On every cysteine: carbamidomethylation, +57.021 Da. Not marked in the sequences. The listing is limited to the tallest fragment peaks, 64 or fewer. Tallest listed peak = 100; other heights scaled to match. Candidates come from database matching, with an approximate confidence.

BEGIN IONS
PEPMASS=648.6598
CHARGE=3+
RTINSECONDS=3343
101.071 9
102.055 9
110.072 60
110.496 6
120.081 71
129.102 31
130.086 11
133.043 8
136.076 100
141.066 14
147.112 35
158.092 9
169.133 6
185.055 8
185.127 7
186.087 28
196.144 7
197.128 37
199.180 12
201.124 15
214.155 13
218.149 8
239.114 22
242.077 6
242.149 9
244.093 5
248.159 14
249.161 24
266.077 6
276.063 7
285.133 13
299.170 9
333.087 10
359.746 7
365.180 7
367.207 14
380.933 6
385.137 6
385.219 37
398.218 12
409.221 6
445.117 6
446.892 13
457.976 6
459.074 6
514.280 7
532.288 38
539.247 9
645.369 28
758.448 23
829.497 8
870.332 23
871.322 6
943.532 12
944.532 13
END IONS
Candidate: QLANEGCDINAIIFHTK (0.99)
Molecular formula: C84H134N24O27S | Precursor mass error: +0.2 ppm | Intensity explained: 67% | Backbone bonds with an ion: 9 of 16 | Source protein: C-C motif chemokine 20 (CCL20, P78556) | Protein positions: 52-68 | Protein's organism: Homo sapiens | Residues the ladder does not order: Q1-L2, A3-I9
Identified fragments: 120.081 [F immonium], 110.072 [H immonium], 532.288 [y4], 385.219 [y3], 147.112 [y1], 129.102 [y1-H2O], 645.369 [y5], 186.087 [int. AN], 870.332 [b8-H2O], 758.448 [y6], 239.114 [int. HT], 367.207 [y3-H2O], 248.159 [y2], 944.532 [y8 isotope], 214.155 [a2], 285.133 [int. FH], 398.218 [int. IFH], 943.532 [y8], 130.086 [y1-NH3], 333.087 [int. GCD], 539.247 [b5-NH3], 158.092 [int. AN-CO], 299.170 [int. LAN], 101.071 [a1], 102.055 [E immonium], 242.149 [b2], 133.043 [C(cam) immonium], 829.497 [y7], 276.063 [int. CD], 514.280 [y4-H2O], 185.127 [int. LA], 871.322 [b8-NH3], 409.221 [b4-H2O], 244.093 [int. NE]

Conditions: Sample from Homo sapiens. Sample details: material: well-differentiated pediatric bronchial epithelial cell culture secretome; time: 96 hours post-infection. The sample was digested using trypsin. Recorded with HCD fragmentation (instrument: Q Exactive).